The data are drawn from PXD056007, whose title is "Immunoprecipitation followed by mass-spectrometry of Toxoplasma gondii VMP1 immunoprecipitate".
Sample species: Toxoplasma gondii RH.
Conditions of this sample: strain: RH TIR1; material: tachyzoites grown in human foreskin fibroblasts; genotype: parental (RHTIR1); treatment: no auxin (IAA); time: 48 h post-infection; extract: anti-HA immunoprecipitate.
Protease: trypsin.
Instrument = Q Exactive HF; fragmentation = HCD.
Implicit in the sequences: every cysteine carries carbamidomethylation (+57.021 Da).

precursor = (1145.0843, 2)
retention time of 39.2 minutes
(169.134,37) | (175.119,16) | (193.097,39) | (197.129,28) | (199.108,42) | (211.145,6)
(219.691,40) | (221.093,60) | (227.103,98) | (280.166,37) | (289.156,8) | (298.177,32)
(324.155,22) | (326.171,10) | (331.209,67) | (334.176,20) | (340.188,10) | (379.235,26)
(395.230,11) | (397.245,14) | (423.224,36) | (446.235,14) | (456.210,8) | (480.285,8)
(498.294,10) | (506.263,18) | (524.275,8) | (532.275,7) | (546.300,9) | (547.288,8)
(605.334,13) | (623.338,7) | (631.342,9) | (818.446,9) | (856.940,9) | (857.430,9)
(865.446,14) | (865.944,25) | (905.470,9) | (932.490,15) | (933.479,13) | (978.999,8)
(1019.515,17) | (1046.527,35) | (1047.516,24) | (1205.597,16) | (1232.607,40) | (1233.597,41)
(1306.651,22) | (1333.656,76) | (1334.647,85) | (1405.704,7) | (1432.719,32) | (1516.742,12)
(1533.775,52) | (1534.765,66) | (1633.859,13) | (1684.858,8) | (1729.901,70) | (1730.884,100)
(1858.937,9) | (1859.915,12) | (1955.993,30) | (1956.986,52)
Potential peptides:
1) GYLPEPVTVTWNS[Formyl]GTLTNGVR, tentative
2) GYLPEPVTVTWNSGT[Formyl]LTNGVR, tentative
The peaks do not settle the modification site.
Neutral mass: 2288.154 Da
Peak identities for the leading candidate:
- y12, 1333.66
- y16, 1729.90
- y3, 331.21
- b2, 221.09
- y14, 1533.78
- y18+i, 1956.99
- y11, 1232.61
- a2, 193.10
- internal PVT-H2O, 280.17
- internal PEPV, 423.22
- y10, 1046.53
- internal PVT, 298.18
- y13, 1432.72
- y18, 1955.99
- y16(2+)+i, 865.94
- internal PEP, 324.16
- b3, 334.18
- y1, 175.12
- y9, 932.49
- y16(2+), 865.45
- internal PVTV, 397.25
- y14-NH3, 1516.74
- internal EPV, 326.17
- internal LPE, 340.19
- internal PVTVT, 498.29
- y16-NH3(2+), 856.94
- b8, 857.43
- y17, 1858.94
- y5, 546.30
- internal PEPVT, 524.28
- internal PEPVTV, 623.34